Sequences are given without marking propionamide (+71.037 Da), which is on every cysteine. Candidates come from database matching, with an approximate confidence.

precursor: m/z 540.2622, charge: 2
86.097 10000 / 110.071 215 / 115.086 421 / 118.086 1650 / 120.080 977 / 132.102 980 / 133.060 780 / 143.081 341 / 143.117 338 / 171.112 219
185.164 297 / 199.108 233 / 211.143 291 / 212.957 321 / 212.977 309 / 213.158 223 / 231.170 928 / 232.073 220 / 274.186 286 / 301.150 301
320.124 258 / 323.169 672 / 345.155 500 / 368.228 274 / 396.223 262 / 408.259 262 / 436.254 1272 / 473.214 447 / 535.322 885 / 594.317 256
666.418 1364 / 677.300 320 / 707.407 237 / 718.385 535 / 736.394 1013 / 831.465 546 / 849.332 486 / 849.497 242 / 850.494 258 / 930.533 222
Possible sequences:
1. CGLQGFDGIV: secure, 99%
Mods: only the fixed ones
Chemical formula: C47H74N12O15S
Theoretical neutral mass: 1078.5117 Da
Precursor error: -1.7 ppm
Explained intensity: 54%
Cleavages seen: 6 of 9
Protein: Ketohexokinase (Fructokinase) (KHK, Q0II75)
Residues: 334-343
Neutral mass: 1078.510 Da
Annotated peaks: 86.10 L/I immonium; 118.09 y1; 120.08 F immonium; 143.12 int GL-CO; 171.11 int GL; 213.16 y2-H2O; 231.17 y2; 232.07 b2; 320.12 int GFD; 345.16 b3; 473.21 b4; 677.30 b6

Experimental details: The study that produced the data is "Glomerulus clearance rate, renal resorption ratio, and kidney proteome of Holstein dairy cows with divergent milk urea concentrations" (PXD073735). The sample derives from Bos taurus. Conditions of this sample: strain: German Holstein; material: kidney cortex and medulla; medium: total mixed ration, 15% crude protein. Protease for the digest: trypsin. The instrument in this experiment was Q Exactive HF.